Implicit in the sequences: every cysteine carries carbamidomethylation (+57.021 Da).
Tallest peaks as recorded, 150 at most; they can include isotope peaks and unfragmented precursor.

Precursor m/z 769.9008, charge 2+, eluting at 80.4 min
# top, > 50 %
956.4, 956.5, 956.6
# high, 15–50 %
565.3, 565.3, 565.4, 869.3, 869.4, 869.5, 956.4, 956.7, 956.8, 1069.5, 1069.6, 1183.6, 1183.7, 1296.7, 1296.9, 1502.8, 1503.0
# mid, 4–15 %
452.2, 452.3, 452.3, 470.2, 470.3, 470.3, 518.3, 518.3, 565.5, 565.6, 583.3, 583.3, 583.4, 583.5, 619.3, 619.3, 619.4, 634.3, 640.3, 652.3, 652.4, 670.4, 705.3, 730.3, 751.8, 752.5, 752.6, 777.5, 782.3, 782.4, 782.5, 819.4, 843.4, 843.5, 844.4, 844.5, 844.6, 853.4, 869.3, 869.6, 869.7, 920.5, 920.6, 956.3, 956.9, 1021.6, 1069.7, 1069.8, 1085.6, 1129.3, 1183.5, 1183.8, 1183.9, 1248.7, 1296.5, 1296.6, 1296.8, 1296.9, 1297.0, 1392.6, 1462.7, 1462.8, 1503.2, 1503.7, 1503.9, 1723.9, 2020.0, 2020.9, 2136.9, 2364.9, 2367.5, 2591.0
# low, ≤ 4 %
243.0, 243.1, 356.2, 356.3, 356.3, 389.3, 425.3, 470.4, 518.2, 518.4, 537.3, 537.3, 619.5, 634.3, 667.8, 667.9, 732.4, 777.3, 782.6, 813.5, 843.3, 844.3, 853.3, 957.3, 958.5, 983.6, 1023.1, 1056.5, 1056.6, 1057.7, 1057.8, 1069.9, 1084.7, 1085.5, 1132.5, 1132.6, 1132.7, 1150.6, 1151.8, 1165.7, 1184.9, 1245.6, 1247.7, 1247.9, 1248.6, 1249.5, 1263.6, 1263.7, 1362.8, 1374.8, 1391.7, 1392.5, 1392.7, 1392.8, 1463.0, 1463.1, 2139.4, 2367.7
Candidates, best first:
* EIINLSSYTEIEK [near certain]
Modifications: none
Chemical formula: C68H111N15O25
Mass error: -0.3 ppm
Bond coverage: 10 of 12
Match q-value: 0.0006
Order not shown by the fragments: E1-I2, E12-K13
Peak identities: 389.3 y3, 518.3 y4, 619.3 y5, 782.4 y6, 869.4 y7, 956.5 y8, 1069.5 y9, 1183.7 y10, 1296.7 y11, 243.1 b2, 356.3 b3, 470.3 b4, 583.3 b5, 670.4 b6, 920.6 b8, 1021.6 b9, 1150.6 b10, 1263.7 b11, 1165.7 y10-H2O, 1391.7 y12-H2O, 452.3 b4-H2O, 565.3 b5-H2O, 652.4 b6-H2O, 1132.6 b10-H2O, 1245.6 b11-H2O, 1374.8 b12-H2O

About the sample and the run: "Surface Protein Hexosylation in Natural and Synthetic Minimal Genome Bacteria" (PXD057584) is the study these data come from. The study covers Mycoplasmoides genitalium G37 and Mycoplasma mycoides subsp. capri str. GM12. The sample: strain: JCVI-Syn3A; material: membrane-enriched cell fraction; genotype: synthetic minimal genome; medium: SP4 medium with 3 mg/mL maltose; time: stationary phase; extract: trypsin/Lys-C digest, C18 cleanup. Digestion of the proteins employed trypsin. MS used: LTQ Orbitrap Velos Pro. Fragment tolerance: 0.5 m/z.